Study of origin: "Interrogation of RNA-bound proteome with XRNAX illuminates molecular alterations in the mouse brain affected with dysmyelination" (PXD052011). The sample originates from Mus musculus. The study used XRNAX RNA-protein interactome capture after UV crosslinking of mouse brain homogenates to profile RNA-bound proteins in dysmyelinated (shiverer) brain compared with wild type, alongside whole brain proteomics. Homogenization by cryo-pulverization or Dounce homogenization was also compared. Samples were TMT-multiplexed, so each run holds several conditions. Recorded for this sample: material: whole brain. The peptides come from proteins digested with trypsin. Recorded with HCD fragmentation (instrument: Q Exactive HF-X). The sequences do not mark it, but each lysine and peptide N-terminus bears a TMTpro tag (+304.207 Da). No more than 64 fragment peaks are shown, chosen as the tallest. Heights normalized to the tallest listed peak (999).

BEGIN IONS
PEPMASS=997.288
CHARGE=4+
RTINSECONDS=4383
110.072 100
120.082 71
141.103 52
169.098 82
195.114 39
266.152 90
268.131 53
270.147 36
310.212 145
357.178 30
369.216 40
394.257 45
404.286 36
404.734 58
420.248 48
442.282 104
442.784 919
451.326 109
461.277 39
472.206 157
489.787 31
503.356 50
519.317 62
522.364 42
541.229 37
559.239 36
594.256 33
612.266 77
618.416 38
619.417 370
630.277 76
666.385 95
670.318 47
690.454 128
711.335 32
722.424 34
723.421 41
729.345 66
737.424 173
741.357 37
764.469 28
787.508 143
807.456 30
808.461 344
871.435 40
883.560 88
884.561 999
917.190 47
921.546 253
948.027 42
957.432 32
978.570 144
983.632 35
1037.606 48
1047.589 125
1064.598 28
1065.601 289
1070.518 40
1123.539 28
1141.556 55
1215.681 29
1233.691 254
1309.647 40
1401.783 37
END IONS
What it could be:
1. DVFAALGSPAPATGASGQASELAPSTADSAVPPAPAK, 0.90
Molecular formula: C163[13C]14H283N41[15N]4O58; Calculated mass: 3985.0930 Da; Intensity explained: 79%; From protein: Neural cell adhesion molecule 1 (Ncam1, A0A0A6YY91); Order not fixed by the main ion series: P9-A10, P11-A12, T13-A30
Fragment annotation:
y1	451.326
y2	522.364
y3	619.417
y3++	310.212
y4	690.454
y5	787.508
y5++	394.257
y6	884.561
y6++	442.784
y7	983.632
b1	420.248
b2	519.317
b3	666.385
b4	737.424
b5	808.461
b6	921.546
b7	978.570
b8	1065.601
b10	1233.691
b12	1401.783
b8-H2O	1047.589
b10-H2O	1215.681
a8	1037.606
int PA-CO	141.103
int PA	169.098
int PP	195.114
int PAP	266.152
int PAT	270.147
int APST	357.178
int LAPS	369.216
int PSTAD	472.206
int PSTADS	559.239
immonium F	120.082